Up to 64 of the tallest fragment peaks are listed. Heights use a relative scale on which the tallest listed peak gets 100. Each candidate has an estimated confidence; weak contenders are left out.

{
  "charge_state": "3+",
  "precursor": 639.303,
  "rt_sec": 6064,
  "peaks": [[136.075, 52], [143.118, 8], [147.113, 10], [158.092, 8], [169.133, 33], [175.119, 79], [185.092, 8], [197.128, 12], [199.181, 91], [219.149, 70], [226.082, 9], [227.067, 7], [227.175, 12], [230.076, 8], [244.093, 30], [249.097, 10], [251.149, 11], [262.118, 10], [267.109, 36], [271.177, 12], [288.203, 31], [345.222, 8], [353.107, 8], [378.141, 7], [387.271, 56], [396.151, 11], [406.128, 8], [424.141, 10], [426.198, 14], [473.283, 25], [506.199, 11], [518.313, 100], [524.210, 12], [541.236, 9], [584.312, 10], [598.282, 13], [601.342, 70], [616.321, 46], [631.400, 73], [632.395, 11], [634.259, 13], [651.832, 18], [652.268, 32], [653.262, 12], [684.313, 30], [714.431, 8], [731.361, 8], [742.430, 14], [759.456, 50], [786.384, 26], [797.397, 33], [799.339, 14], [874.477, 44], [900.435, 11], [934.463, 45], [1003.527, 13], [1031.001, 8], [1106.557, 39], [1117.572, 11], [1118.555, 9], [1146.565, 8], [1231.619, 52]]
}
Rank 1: EHEQQFNEDQLMVLR
Confidence in the match: very strong, 99%
Explained intensity: 45% | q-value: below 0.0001 | Measured neutral mass: 1914.887 Da | Residues the ladder does not order: E1-H2
Assignments:
ion	m/z
y1-NH3	158.092
y1	175.119
internal NE-H2O	226.082
internal NE	244.093
b2-H2O	249.097
y4-NH3 2+	251.149
internal FN	262.118
b2	267.109
y2-NH3	271.177
y2	288.203
b3-H2O	378.141
y3	387.271
b3	396.151
b4-H2O	506.199
y4	518.313
b4	524.210
y5	631.400
b5-H2O	634.259
b5	652.268
y6-NH3	742.430
y6	759.456
b6	799.339
y7	874.477
y8	1003.527
y9	1117.572
Likely also present: LLDNGTAPSIHLYTMNR, 3+, precursor 639.33. Ions: b2 227.175, y5 684.313, y6 797.397, y7 934.463, y10 1231.619

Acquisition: The material is from Caenorhabditis elegans. Conditions of this sample: material: whole animals, neuronal proteins labelled by TurboID; genotype: pan-neuronal pkc-1(A160E) gain of function; pan-neuronal TurboID; time: young adult; extract: streptavidin-enriched proteins, total peptides. For digestion, trypsin was used. Acquisition details: instrument Q Exactive HF, fragmentation HCD.